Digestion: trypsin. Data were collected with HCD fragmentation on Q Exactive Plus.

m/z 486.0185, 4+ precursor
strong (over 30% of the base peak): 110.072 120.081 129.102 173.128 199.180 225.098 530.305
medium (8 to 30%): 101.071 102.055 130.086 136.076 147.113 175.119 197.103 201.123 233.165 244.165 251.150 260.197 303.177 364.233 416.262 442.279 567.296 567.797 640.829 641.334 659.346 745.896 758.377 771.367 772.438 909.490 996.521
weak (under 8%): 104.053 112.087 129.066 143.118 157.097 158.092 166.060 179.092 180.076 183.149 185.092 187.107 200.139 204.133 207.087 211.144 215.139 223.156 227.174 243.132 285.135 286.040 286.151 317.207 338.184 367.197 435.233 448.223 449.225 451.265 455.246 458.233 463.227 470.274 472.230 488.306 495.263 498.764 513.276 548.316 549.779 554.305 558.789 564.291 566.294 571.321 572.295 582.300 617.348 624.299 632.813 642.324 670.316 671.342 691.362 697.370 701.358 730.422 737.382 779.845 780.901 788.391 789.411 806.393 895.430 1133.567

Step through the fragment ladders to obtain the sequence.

The neutral mass is 1940.045 Da for the 4+ precursor at m/z 486.0185.

y-ion series, C-terminus onward, starting at 19.018 (water plus a proton):
y1 175.119: +156.101 = R
y2 303.177: +128.058 = Q
y3 416.262: +113.085 = L/I
y4 530.305: +114.043 = N
y5 659.346: +129.041 = E
y7 909.490: +250.144 = a gap that could be H + L/I
y8 996.521: +87.031 = S
From the last y ion to the intact peptide (MH+): 944.53 = an unresolved gap

Take a proton (1.007) as the start and read the b series from the N-terminus:
b2 227.174: +226.167 = possibly L/I + L/I
b3 364.233: +137.059 = H
b4 451.265: +87.032 = S
b5 548.316: +97.051 = P

Across the two ladders, b 548.316 to the complement of y 996.521: 397.22 = an unresolved gap

The steps fix (226.167 Da)HSP(397.22 Da)S(250.144 Da)ENLQR, where a mass stands for residues that they leave open. Leu and Ile weigh the same, so both are written L.

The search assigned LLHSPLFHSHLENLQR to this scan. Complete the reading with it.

226.167 Da is LL, whose residues add up to 226.168.
397.22 Da is LFH, whose residues add up to 397.211.
250.144 Da is HL, whose residues add up to 250.143.
Total: 1940.038 Da calculated, 1940.045 Da from the precursor.

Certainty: almost certain, 99%
Fragment assignments: 110.072 -> immonium H; 120.081 -> immonium F; 225.098 -> int(HS); 530.305 -> y4; 199.180 -> a2; 175.119 -> y1; 659.346 -> y5; 251.150 -> int(LH); 996.521 -> y8; 303.177 -> y2; 909.490 -> y7; 102.055 -> immonium E; 364.233 -> b3; 197.103 -> int(HS-CO); 641.334 -> y5-H2O; 640.829 -> y10++; 567.797 -> y9++ isotope; 567.296 -> y9++; 745.896 -> y12++; 416.262 -> y3; 101.071 -> immonium Q; 789.411 -> y13++; 285.135 -> int(FH); 498.764 -> y8++; 582.300 -> int(PLFHS); 215.139 -> int(LE-CO); 227.174 -> b2; 286.151 -> y2-NH3; 223.156 -> int(LH-CO); 338.184 -> int(LHS); 158.092 -> y1-NH3; 243.132 -> int(LE); 572.295 -> y14+++; 451.265 -> b4; 112.087 -> immonium R-NH3; 642.324 -> y5-NH3; 157.097 -> int(SP-CO); 183.149 -> int(PL-CO); 211.144 -> int(PL); 697.370 -> y11++; 455.246 -> y7++; 780.901 -> y13-NH3++; 185.092 -> int(SP); 513.276 -> y4-NH3; 737.382 -> y12-NH3++; 207.087 -> int(HS-H2O); 435.233 -> int(LHSP); 548.316 -> b5